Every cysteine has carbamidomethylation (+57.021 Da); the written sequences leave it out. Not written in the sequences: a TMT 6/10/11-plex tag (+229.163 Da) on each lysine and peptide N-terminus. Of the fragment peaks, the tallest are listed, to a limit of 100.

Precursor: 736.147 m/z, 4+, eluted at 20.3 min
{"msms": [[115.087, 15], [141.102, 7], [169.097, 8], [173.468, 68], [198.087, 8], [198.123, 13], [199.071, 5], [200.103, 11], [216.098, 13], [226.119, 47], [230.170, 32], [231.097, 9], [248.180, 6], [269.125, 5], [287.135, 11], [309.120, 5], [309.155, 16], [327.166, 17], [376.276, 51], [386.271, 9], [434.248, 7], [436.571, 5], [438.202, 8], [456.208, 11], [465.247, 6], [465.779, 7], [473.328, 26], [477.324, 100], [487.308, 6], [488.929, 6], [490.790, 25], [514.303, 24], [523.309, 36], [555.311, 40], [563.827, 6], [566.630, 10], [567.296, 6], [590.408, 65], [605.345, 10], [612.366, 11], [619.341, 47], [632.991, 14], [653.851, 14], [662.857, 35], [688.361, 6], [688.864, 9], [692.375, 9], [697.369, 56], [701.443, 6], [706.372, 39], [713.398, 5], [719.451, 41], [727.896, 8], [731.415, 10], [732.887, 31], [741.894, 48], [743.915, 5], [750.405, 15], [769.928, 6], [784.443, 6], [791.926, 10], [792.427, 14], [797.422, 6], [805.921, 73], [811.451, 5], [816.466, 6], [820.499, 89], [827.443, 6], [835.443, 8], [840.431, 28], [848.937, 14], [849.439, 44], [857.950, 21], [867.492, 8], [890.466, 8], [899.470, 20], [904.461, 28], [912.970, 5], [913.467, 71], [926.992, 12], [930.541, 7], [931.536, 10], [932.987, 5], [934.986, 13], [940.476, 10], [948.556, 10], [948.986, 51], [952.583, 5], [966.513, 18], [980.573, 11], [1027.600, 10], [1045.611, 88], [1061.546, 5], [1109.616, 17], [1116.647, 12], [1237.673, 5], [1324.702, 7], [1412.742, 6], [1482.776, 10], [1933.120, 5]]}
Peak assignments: y1 +K 376.276; y2 +T 477.324; y3 +L 590.408; y4 +E 719.451; y5 +T 820.499; y6 +Q 948.556; y7 +P 1045.611; y7(2+) 523.309; y8 +A 1116.647; b1 +R 386.271; b3 +PE 612.366; b6 +PSA 867.492; b6(2+) 434.248; b7 +I 980.573; b7(2+) 490.790; b8 +E 1109.616; b8(2+) 555.311; b9 +Q 1237.673; b9(2+) 619.341; b10 +S 1324.702; b10(2+) 662.857; b11(2+) +S 706.372; b12 +A 1482.776; b12(2+) 741.894; b13(2+) +Q 805.921; b14(2+) +S 849.439; b15(2+) +Q 913.467; b16(2+) +A 948.986; b18(2+) +PQ 1061.546; y4-H2O 701.443; y6-H2O 930.541; y6-NH3 931.536; y6-H2O(2+) 465.779; y7-H2O 1027.600; y7-H2O(2+) 514.303; b10-H2O(2+) 653.851; b11-H2O(2+) 697.369; b12-H2O(2+) 732.887; b14-H2O(2+) 840.431; b15-H2O(2+) 904.461; b16-NH3(2+) 940.476; a7 952.583; AP-CO internal 141.102; AP internal 169.097; QS-H2O internal 198.087; PQ-CO internal 198.123; AQ internal 200.103; QS internal 216.098; PQ internal 226.119; TE internal 231.097; SAQ-H2O internal 269.125; SAQ internal 287.135; PQT-H2O internal 309.155; PQT internal 327.166; PQTE internal 456.208; tag ion 230.170
Candidate: RPEPSAIEQSSAQSQAPQTELTK
Reliability: firm
Also possible: nothing close
Share of listed intensity explained: 76%
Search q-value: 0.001
From protein: Uncharacterized protein (CTHT_0026960, G0S6V0)
Species: Chaetomium thermophilum
Order taken from the database: P2-E3, P4-A6

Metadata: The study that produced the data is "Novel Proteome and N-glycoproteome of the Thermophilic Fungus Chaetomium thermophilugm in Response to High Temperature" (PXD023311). Sample: Thermochaetoides thermophila. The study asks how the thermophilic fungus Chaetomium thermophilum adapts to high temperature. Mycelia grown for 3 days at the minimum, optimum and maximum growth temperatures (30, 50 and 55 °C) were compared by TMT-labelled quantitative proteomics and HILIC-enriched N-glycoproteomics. The sample: strain: CGMCC 3.17990; material: mycelium; medium: CCM medium; time: 3 days growth; temperature: 30, 50 and 55 °C mixed in one TMT set; fraction: 1. Cleavage enzyme: trypsin. Spectra were recorded on Q Exactive Plus using HCD fragmentation.